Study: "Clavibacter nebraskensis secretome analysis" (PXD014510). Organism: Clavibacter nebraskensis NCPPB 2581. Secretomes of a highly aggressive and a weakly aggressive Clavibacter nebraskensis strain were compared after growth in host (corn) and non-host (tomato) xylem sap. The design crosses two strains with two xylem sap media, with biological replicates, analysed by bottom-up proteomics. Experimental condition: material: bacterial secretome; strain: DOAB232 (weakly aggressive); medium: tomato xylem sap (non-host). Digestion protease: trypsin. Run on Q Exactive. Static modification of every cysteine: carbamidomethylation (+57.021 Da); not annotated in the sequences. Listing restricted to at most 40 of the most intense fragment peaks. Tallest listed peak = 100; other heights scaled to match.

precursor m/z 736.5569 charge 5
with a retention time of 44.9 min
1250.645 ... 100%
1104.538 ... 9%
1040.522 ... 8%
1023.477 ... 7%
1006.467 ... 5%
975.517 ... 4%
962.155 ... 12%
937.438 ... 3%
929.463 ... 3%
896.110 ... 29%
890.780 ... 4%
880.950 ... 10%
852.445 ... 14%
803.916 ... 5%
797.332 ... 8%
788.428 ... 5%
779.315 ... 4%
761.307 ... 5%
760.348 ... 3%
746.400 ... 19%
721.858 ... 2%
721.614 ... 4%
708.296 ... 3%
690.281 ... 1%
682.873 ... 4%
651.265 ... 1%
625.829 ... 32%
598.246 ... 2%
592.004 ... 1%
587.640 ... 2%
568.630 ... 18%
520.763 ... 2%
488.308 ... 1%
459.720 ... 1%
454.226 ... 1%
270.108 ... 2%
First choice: YTTTDSGAPVASDEHSLSVGPDGAIPLHDHYLVEK, good, 90%
Modifications: none; Chemical formula: C161H244N42O57; Precursor mass error: -0.1 ppm; Explained intensity: 81%; Taxon: Clavibacter nebraskensis; Measured neutral mass: 3677.748 Da; Stretches of unproven order: Y1-A8, P9-V10, A11-V19, G23-I25, P26-L27, H28-D29, H30-Y31, L32-K35
Explained peaks: GPD internal 270.108, y4 488.308, y8^2+ 520.763, y15^3+ 568.630, y16^3+ 587.640, y10^2+ 625.829, b6-H2O 651.265, b7-H2O 708.296, y13^2+ 746.400, b8-H2O 779.315, y6 788.428, b8 797.332, y14^2+ 803.916, y15^2+ 852.445, y16^2+ 880.950, y25^3+ 896.110, y8-NH3 1023.477, y8 1040.522, y10 1250.645